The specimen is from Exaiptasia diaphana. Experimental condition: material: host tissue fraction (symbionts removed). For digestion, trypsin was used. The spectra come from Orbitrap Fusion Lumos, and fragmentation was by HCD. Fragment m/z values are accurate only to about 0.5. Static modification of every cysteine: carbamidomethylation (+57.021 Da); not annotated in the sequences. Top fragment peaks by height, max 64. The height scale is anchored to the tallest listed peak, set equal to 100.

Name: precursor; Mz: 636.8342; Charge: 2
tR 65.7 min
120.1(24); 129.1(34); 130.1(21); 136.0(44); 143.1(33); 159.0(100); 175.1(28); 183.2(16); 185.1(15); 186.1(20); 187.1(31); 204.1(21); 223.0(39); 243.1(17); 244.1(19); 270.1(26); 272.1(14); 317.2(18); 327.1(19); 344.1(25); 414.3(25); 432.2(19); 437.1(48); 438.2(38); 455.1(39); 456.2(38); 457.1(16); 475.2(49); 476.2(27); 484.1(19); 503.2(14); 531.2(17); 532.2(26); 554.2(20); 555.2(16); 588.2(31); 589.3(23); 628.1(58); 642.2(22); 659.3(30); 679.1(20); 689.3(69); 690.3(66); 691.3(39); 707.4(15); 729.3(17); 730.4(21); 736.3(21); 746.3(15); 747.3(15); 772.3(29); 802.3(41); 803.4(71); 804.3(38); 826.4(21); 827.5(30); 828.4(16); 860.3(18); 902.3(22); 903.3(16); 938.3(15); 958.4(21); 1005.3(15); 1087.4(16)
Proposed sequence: QGEWLQVDLGK (high)
Mods: none
Monoisotopic mass: 1271.6510 Da
Bond coverage: 8 of 10
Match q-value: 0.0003
Measured neutral mass: 1271.654 Da
Order taken from the database: Q1-G2, G10-K11
Fragment ions:
| m/z | ion |
|---|---|
| 129.1 | y1-H2O |
| 159.0 | immonium W |
| 186.1 | b2 |
| 204.1 | y2 |
| 317.2 | y3 |
| 414.3 | y4-H2O |
| 432.2 | y4 |
| 484.1 | b4-NH3 |
| 531.2 | y5 |
| 628.1 | parent-H2O 2+ |
| 659.3 | y6 |
| 772.3 | y7 |
| 938.3 | b8-H2O |
| 958.4 | y8 |
| 1087.4 | y9 |